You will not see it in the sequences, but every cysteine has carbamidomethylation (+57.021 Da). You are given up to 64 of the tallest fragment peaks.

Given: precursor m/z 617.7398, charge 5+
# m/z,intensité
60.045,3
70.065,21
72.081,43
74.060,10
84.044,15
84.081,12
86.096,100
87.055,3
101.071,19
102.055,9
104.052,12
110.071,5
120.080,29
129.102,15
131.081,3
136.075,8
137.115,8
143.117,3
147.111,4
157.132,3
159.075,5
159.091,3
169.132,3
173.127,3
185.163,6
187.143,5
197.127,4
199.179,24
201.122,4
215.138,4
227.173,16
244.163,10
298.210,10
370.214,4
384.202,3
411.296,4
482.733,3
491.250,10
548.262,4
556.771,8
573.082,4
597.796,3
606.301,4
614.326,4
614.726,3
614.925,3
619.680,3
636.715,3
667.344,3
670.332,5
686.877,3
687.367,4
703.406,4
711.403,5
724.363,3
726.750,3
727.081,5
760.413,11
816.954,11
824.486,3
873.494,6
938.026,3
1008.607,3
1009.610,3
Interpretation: KSAEHTLVDMVQLLFTRLPQFKEEPK (90%)
Monoisotopic mass: 3083.6478 Da; Precursor error: +4.8 ppm; Matched intensity: 79%; Precursor neutral mass: 3083.663 Da; Order not fixed by the main ion series: K1-L7, V8-D9, T16-E24
Fragment annotation: 86.096 is immonium L/I, 72.081 is immonium V, 120.080 is immonium F, 199.179 is internal LL-28, 70.065 is immonium P, 101.071 is immonium Q, 227.173 is internal LL, 84.044 is immonium E-18, 129.102 is y1-18, 84.081 is immonium K-17, 104.052 is immonium M, 760.413 is y12^2+, 816.954 is y13^2+, 491.250 is b9^2+, 244.163 is y2, 74.060 is y1^2+, 102.055 is immonium E, 556.771 is b10^2+, 873.494 is y14^2+, 110.071 is immonium H, 187.143 is internal TL-28, 670.332 is b12^2+, 159.075 is internal SA, 606.301 is b11^2+, 147.111 is y1, 197.127 is internal TL-18, 215.138 is internal TL, 614.326 is precursor-17^5+, 548.262 is b10-17^2+, 686.877 is y11^2+, 60.045 is immonium S, 597.796 is b11-17^2+, 131.081 is internal SA-28, 482.733 is b9-17^2+, 384.202 is b7^2+

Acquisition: The sample was taken from Homo sapiens. The sample: strain: U2OS; material: cells; method: SILAC labelling, Q Exactive. The digest was prepared with trypsin. Fragmentation mode: HCD.